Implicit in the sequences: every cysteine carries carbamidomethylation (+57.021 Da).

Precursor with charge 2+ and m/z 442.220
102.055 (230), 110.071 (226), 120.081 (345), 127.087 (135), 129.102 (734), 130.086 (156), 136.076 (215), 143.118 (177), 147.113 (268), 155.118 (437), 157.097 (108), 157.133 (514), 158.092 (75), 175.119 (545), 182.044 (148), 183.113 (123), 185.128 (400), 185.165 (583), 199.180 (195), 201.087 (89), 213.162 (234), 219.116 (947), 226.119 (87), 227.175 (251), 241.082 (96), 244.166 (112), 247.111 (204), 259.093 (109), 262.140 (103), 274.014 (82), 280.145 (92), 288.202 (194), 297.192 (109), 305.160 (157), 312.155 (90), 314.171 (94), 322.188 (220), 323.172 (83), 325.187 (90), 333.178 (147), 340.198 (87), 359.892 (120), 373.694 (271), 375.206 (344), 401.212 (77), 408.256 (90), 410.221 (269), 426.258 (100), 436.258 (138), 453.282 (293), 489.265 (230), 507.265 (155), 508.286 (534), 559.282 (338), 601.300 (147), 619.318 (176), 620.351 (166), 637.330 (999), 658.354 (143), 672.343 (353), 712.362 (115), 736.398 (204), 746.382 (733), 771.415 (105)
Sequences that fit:
1. M(+15.99)VESVFR (confidence 99%)
Mods: oxidation on M1
Elemental formula: C38H62N10O12S
Explained intensity: 33%
Backbone bonds with an ion: 5 of 6
From protein: RAS guanyl-releasing protein 2 (Rasgrp2, Q9QUG9)
Taxon: Mus musculus
Observed mass: 882.425 Da
Residues the ladder does not order: S4-V5
Peak annotations:
102.055 230 imm E
110.071 226 unassigned
120.081 345 imm F
127.087 135 unassigned
129.102 734 unassigned
130.086 156 unassigned
136.076 215 unassigned
143.118 177 unassigned
147.113 268 unassigned
155.118 437 unassigned
157.097 108 unassigned
157.133 514 unassigned
158.092 75 y1-NH3
175.119 545 y1
182.044 148 unassigned
183.113 123 b2-CH4SO
185.128 400 unassigned
185.165 583 unassigned
199.180 195 unassigned
201.087 89 unassigned
213.162 234 unassigned
219.116 947 a2
226.119 87 unassigned
227.175 251 unassigned
241.082 96 unassigned
244.166 112 unassigned
247.111 204 b2
259.093 109 unassigned
262.140 103 unassigned
274.014 82 unassigned
280.145 92 unassigned
288.202 194 unassigned
297.192 109 unassigned
305.160 157 y2-NH3
312.155 90 b3-CH4SO
314.171 94 unassigned
322.188 220 y2
323.172 83 unassigned
325.187 90 unassigned
333.178 147 unassigned
340.198 87 unassigned
359.892 120 unassigned
373.694 271 unassigned
375.206 344 unassigned
401.212 77 unassigned
408.256 90 unassigned
410.221 269 parent-CH4SO++
426.258 100 unassigned
436.258 138 unassigned
453.282 293 unassigned
489.265 230 unassigned
507.265 155 unassigned
508.286 534 y4
559.282 338 unassigned
601.300 147 unassigned
619.318 176 y5-H2O
620.351 166 unassigned
637.330 999 y5
658.354 143 unassigned
672.343 353 unassigned
712.362 115 unassigned
736.398 204 y6
746.382 733 unassigned
771.415 105 unassigned
Likely also present: KNPLPPSVGVADK, charge 3, m/z 441.25; its peaks: 147.113 = y1; 262.140 = y2; 333.178 = y3; 340.198 = b3; 453.282 = b4; 489.265 = y5

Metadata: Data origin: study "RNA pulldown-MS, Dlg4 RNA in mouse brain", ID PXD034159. Source species: Mus musculus. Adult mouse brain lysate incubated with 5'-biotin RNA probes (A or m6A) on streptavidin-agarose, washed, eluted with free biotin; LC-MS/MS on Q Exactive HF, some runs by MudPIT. The sample: material: brain lysate; extract: RNA pulldown eluate (biotin elution). Digestion: trypsin. Instrument of acquisition: Q Exactive HF.